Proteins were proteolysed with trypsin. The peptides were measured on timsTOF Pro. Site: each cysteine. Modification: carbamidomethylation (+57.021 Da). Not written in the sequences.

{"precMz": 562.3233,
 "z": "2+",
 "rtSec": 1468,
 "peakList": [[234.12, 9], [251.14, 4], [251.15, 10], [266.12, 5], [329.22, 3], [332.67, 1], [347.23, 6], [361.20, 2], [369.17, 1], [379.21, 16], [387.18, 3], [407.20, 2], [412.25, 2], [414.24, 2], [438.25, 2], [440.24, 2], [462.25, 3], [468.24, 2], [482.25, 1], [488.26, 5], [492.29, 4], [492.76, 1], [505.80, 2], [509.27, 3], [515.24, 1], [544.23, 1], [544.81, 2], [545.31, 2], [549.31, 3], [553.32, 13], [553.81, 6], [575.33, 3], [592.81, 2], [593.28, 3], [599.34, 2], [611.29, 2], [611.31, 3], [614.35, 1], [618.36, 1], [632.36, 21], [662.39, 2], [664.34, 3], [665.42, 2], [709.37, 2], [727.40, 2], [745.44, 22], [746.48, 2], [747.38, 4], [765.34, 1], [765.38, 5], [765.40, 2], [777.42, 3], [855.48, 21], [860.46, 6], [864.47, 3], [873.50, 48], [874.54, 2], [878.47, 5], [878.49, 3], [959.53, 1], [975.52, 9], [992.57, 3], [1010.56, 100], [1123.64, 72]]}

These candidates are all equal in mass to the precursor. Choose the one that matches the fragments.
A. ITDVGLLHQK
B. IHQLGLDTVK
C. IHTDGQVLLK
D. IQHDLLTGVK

Option B, IHQLGLDTVK.

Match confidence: 99%
Peak annotations: {"251.15": "b2", "266.12": "internal HQ", "329.22": "y3-H2O", "347.23": "y3", "361.20": "b3-H2O", "379.21": "b3", "387.18": "internal GLDT", "462.25": "y4", "492.29": "b4", "549.31": "b5", "553.32": "prec-H2O++", "553.81": "prec-NH3++", "575.33": "y5", "614.35": "y6-H2O", "632.36": "y6", "662.39": "b6", "745.44": "y7", "777.42": "b7", "855.48": "y8-H2O", "860.46": "b8-H2O", "873.50": "y8", "878.47": "b8", "959.53": "b9-H2O", "992.57": "y9-H2O", "1010.56": "y9", "1123.64": "prec"}